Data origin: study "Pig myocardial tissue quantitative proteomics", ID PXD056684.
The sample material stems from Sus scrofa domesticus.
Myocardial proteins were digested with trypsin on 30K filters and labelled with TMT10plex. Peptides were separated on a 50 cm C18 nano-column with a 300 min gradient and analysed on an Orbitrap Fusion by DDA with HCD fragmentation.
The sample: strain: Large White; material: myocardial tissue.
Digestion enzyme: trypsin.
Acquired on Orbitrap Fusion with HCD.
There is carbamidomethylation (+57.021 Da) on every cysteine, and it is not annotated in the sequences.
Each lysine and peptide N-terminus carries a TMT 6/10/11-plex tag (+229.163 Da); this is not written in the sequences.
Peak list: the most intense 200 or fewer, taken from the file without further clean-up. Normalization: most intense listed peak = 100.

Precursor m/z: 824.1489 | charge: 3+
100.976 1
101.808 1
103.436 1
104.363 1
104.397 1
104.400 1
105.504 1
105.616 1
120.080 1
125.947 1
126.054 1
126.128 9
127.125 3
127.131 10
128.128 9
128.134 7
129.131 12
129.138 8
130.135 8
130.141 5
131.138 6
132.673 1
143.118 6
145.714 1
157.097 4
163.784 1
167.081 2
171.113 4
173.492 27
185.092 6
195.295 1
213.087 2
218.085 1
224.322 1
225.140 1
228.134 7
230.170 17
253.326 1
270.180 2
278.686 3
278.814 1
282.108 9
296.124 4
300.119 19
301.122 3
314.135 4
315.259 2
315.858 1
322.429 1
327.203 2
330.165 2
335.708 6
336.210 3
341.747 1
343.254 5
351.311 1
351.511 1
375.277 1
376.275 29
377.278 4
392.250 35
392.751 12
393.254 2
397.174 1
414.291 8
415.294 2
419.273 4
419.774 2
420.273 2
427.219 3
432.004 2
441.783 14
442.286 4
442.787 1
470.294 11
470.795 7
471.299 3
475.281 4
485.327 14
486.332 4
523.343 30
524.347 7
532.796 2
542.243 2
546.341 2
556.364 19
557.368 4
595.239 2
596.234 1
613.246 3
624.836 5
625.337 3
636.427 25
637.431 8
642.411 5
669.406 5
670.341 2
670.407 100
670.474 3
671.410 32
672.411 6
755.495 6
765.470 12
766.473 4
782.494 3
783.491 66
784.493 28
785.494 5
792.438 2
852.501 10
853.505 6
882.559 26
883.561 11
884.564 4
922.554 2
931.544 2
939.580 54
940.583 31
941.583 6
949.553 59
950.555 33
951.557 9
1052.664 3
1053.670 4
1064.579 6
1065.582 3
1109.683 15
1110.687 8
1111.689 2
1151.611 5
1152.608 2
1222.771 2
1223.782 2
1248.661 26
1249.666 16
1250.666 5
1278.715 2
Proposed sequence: IAAANLVGIGLPSDPSELFK, firm
PTMs: only the fixed ones | Calculated mass: 2469.4249 Da | Mass error: +0.0 ppm | Matched intensity: 84% | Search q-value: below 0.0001
Annotation:
376.28: y1
523.34: y2
636.43: y3
765.47: y4
852.50: y5
949.55: y6
475.28: y6++
1064.58: y7
532.80: y7++
1151.61: y8
1248.66: y9
624.84: y9++
343.25: b1
414.29: b2
485.33: b3
556.36: b4
670.41: b5
783.49: b6
882.56: b7
939.58: b8
1052.66: b9
1109.68: b10
1222.77: b11
931.54: y6-H2O
922.55: b8-NH3
315.26: a1
642.41: a5
755.50: a6
143.12: GI-CO internal
157.10: VG internal
167.08: PS-H2O internal
171.11: GI internal
185.09: PS internal
213.09: DP internal
228.13: NL internal
270.18: LVG internal
282.11: PSD-H2O internal
296.12: PSE-H2O internal
300.12: PSD internal
314.14: PSE internal
327.20: NLV internal
330.17: SEL internal
427.22: PSEL internal
613.25: PSDPSE internal
120.08: imm F
230.17: cleaved tag
126.13: tag reporter
127.13: tag reporter
127.13: tag reporter
128.13: tag reporter
128.13: tag reporter
129.13: tag reporter
129.14: tag reporter
130.14: tag reporter
130.14: tag reporter
131.14: tag reporter
301.12: PSD internal isotope
377.28: y1 isotope
415.29: b2 isotope
486.33: b3 isotope
524.35: y2 isotope
557.37: b4 isotope
625.34: y9++ isotope
637.43: y3 isotope
671.41: b5 isotope
672.41: b5 2nd isotope
766.47: y4 isotope
784.49: b6 isotope
785.49: b6 2nd isotope
853.51: y5 isotope
883.56: b7 isotope
884.56: b7 2nd isotope
940.58: b8 isotope
941.58: b8 2nd isotope
950.56: y6 isotope
951.56: y6 2nd isotope
1053.67: b9 isotope
1065.58: y7 isotope
1110.69: b10 isotope
1111.69: b10 2nd isotope
1152.61: y8 isotope
1223.78: b11 isotope
1249.67: y9 isotope
1250.67: y9 2nd isotope